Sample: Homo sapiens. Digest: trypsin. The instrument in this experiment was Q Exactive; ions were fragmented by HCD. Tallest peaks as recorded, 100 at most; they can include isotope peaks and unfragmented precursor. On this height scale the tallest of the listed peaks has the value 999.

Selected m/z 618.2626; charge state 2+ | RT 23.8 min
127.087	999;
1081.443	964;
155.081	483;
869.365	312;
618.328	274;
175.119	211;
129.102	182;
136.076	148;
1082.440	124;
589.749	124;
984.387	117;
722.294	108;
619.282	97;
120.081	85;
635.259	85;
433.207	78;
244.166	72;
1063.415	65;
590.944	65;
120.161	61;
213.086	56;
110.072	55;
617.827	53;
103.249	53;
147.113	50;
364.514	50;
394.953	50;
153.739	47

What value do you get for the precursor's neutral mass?
With 1.00728 as the proton mass, (m/z − 1.00728) × 2 = 1234.511 Da.

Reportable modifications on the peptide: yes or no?
The answer is no.

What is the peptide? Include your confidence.
GPPDFSSDEER
Certainty: 0.99
Competing matches: none

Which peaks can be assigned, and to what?
175.119	y1
433.207	y3
635.259	y5
722.294	y6
869.365	y7
984.387	y8
1081.443	y9
589.749	y10 2+
155.081	b2
127.087	a2
213.086	int(PD)
120.081	imm(F)
1082.440	y9 isotope

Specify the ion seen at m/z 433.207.
mz=433.207; ion=y3; description=the last 3 residues (EER), charge 1+